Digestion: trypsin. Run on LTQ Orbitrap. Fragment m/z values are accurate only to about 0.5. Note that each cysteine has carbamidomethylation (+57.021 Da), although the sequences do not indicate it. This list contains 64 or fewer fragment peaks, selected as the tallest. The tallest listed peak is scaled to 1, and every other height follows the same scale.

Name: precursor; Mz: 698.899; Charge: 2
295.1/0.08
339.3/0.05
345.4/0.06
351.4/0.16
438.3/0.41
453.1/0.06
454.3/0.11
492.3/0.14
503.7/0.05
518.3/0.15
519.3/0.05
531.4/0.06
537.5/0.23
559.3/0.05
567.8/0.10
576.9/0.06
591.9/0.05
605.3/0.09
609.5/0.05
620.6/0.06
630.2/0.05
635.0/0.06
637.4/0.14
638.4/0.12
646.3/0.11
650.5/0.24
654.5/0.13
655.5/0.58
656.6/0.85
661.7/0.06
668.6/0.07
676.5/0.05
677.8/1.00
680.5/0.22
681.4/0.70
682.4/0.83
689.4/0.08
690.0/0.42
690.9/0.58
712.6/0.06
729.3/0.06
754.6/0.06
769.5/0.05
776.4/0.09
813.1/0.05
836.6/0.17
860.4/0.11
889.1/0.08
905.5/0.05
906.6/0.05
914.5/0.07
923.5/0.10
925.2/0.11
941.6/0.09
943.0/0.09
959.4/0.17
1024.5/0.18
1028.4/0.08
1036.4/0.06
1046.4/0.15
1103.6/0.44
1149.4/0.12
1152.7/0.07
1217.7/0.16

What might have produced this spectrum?
MLQTSSVLVSGLR(+6.02)
Assignment confidence: 99%

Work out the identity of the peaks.
| m/z | ion |
|---|---|
| 351.4 | y3 |
| 438.3 | y4 |
| 537.5 | y5 |
| 650.5 | y6 |
| 836.6 | y8 |
| 923.5 | y9 |
| 1024.5 | y10 |
| 1152.7 | y11 |
| 576.9 | y11^2 |
| 860.4 | b8 |
| 959.4 | b9 |
| 1046.4 | b10 |
| 1103.6 | b11 |
| 905.5 | y9-H2O |
| 906.6 | y9-NH3 |
| 630.2 | b6-H2O |
| 729.3 | b7-H2O |
| 941.6 | b9-H2O |
| 690.0 | precursor-H2O^2 |
| 690.9 | precursor-NH3^2 |